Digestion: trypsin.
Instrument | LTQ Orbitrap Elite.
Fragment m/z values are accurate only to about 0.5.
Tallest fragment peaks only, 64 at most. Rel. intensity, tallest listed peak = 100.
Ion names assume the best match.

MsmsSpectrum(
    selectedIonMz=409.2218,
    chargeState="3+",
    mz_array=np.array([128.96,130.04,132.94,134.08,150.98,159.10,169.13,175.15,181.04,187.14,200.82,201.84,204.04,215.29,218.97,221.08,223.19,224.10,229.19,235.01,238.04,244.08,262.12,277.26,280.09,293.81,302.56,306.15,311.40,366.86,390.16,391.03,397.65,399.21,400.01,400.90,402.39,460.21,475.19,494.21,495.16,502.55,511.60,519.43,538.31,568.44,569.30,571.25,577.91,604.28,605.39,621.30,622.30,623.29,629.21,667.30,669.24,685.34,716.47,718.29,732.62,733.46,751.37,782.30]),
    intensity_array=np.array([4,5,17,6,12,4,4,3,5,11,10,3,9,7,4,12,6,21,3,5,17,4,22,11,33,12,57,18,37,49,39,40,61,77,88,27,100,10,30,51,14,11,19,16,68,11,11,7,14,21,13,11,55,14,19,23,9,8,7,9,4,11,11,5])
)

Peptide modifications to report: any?
Yes, the peptide bears a SILAC label on K2 and a SILAC label on K11.

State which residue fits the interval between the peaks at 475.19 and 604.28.
Taking the difference yields 129.09, in agreement with glutamate (E), residue mass 129.04.

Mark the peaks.
m/z 150.98: y1+ +K(+4)
m/z 280.09: y2+ +E
m/z 494.21: y4+ +DV
m/z 622.30: y5+ +Q
m/z 311.40: y5++
m/z 751.37: y6+ +E
m/z 511.60: y9++ +EAA
m/z 577.91: y10++ +K(+4)
m/z 204.04: b2+ +AK(+4)
m/z 475.19: b5+ +EAA
m/z 238.04: b5++
m/z 604.28: b6+ +E
m/z 302.56: b6++
m/z 366.86: b7++ +Q
m/z 538.31: b10++ +DVE
m/z 262.12: y2-H2O+
m/z 229.19: b5-H2O++
m/z 293.81: b6-H2O++
m/z 495.16: y4+ iso1
m/z 623.29: y5+ iso1

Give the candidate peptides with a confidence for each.
AK(+4)EAAEQDVEK(+4) [99%]